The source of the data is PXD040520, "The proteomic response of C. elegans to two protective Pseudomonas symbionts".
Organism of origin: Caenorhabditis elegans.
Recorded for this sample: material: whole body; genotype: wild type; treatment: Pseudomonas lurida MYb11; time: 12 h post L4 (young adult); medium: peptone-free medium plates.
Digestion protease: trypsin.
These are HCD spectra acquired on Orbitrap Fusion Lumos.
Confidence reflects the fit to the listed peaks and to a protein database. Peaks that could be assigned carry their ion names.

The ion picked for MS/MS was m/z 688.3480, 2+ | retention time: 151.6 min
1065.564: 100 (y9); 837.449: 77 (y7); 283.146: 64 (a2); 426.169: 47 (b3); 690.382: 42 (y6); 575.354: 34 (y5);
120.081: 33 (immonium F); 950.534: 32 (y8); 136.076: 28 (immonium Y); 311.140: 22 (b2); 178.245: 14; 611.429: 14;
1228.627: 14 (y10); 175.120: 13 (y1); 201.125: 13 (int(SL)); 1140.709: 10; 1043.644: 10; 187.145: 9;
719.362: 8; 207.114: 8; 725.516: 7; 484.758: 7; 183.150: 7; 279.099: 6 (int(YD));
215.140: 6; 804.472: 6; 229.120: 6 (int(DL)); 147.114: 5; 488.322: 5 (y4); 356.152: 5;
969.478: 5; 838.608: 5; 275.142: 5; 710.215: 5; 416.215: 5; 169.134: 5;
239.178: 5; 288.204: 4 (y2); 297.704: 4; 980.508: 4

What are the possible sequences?
FYDLFDSSLLR
Confidence: 0.99

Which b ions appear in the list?
b2 and b3.

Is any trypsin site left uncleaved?
None were missed.

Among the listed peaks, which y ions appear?
y1, y2, y4, y5, y6, y7, y8, y9 and y10.

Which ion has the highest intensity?
For m/z 1065.564, the assignment is y9: the last 9 residues (DLFDSSLLR), charge 1+.